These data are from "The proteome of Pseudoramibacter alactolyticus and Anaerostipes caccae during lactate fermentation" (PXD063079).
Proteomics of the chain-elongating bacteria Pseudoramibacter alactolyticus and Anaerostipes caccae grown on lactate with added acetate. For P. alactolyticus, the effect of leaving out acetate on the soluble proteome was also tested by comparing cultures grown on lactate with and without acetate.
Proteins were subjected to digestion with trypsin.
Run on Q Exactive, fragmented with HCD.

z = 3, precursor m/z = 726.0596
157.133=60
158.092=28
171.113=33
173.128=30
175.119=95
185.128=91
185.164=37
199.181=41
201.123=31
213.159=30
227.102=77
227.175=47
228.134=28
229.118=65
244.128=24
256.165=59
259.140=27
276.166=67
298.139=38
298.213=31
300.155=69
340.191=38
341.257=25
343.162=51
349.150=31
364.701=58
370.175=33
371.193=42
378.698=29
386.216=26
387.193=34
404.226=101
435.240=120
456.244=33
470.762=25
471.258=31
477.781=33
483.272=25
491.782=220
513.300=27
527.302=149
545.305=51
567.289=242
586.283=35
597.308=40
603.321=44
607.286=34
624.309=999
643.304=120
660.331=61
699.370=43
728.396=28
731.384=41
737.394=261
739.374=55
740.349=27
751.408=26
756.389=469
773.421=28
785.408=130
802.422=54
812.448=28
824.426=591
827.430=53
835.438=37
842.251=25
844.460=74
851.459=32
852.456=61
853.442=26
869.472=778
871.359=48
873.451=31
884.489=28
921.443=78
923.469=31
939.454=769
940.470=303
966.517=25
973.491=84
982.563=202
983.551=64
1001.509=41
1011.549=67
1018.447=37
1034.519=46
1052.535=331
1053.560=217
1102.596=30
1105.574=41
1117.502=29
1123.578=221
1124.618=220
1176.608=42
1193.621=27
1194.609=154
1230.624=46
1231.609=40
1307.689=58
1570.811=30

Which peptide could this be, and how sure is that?
#1 GIDKNDIILAALDSLGYQTR (0.99)

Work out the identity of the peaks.
157.133: internal-LA-CO
158.092: y1-NH3
171.113: b2
173.128: internal-SL-CO
175.119: y1
185.128: internal-LA
199.181: internal-II-CO
201.123: internal-SL
227.175: internal-II
229.118: internal-ID
244.128: internal-DK
256.165: internal-LAA
259.140: y2-NH3
276.166: y2
298.213: internal-ILA
300.155: internal-ALD
343.162: internal-NDI
349.150: internal-GYQ
371.193: internal-AALD
378.698: b7 2+
386.216: y3-H2O
404.226: y3
435.240: b8 2+
456.244: internal-NDII
471.258: internal-IDKN
483.272: b9-NH3 2+
491.782: b9 2+
527.302: b10 2+
567.289: y4
607.286: y5-NH3
624.309: y5
643.304: b6
728.396: a7
737.394: y6
756.389: b7
824.426: y7
851.459: b8-H2O
869.472: b8
873.451: y16-NH3 2+
921.443: y8-H2O
939.454: y8
982.563: b9
1034.519: y9-H2O
1052.535: y9
1123.578: y10
1176.608: y11-H2O
1194.609: y11
1307.689: y12

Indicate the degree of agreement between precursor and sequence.
The m/z should be 726.0585 in theory, so the error is +1.6 ppm.

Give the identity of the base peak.
The m/z 624.309 peak is y5, meaning the last 5 residues (GYQTR), charge 1+.

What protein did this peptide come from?
ATP:glycerol 3-phosphotransferase (HMP0721_0959, E6MG26, Pseudoramibacter alactolyticus), residues 373 to 392.